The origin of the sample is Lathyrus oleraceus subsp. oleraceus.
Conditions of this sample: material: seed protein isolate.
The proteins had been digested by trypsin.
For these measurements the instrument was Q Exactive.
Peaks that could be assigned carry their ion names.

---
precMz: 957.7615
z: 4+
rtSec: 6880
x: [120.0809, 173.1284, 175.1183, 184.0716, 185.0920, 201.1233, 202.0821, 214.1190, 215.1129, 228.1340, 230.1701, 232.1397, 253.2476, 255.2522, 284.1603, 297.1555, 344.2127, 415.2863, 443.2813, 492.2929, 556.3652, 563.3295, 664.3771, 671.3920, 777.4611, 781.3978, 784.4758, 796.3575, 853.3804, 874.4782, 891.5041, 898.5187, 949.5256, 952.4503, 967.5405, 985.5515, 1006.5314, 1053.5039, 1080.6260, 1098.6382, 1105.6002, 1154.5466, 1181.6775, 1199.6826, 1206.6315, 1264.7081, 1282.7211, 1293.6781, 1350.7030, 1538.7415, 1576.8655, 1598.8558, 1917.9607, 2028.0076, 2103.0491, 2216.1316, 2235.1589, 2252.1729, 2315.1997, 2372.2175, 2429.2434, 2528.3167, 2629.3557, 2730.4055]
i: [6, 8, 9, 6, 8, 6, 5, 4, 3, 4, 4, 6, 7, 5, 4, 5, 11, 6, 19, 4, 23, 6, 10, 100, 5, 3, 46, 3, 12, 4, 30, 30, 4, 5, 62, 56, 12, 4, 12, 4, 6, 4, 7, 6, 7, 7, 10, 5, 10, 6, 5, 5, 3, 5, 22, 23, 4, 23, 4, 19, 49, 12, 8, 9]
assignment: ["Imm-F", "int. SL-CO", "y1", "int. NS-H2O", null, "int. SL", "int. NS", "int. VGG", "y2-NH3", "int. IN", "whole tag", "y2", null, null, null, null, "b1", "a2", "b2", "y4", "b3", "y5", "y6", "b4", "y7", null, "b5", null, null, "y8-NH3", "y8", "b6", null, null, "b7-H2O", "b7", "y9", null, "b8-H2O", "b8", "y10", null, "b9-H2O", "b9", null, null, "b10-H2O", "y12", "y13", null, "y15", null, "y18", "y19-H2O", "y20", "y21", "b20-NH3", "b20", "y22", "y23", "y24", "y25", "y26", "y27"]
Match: [TMT6plex]-NVLDINSLTTVGGVIGQGFDILGSTVDNLTAFLGR with a sodium ion in place of a proton (+21.982 Da); the site is not settled (prob. 90%)
Neutral mass: 3827.017 Da